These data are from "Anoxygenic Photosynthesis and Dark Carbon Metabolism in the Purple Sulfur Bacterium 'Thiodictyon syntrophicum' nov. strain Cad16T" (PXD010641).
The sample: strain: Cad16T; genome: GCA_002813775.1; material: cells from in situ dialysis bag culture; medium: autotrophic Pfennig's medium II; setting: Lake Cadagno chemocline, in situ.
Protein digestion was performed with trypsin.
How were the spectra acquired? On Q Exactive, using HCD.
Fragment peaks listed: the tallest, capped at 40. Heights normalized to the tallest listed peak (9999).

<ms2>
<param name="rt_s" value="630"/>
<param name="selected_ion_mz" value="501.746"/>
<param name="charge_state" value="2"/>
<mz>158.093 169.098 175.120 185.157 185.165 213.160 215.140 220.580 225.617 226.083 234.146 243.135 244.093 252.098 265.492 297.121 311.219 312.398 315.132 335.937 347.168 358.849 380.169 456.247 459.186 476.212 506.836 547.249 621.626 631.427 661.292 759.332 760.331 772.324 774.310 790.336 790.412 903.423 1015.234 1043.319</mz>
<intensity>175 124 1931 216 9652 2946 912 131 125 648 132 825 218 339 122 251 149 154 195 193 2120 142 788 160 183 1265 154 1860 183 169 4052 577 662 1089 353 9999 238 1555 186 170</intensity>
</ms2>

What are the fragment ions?
790.336 is y_7, 185.165 is a_2, 661.292 is y_6, 213.160 is b_2, 347.168 is y_3, 175.120 is y_1, 547.249 is y_5, 903.423 is y_8, 476.212 is y_4, 772.324 is y_7-H2O, 215.140 is internal-IE-CO, 243.135 is internal-IE, 226.083 is internal-EN-H2O, 297.121 is internal-ENA-H2O, 244.093 is internal-EN, 315.132 is internal-ENA, 459.186 is y_4-NH3, 158.093 is y_1-NH3, 456.247 is b_4

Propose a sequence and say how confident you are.
VIENAEGDR 0.99

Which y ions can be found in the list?
y1, y3, y4, y5, y6, y7 and y8.

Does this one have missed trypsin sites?
Missed sites: 0.

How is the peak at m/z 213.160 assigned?
The signal at m/z 213.160 corresponds to b_2, namely the first 2 residues (VI), charge 1+.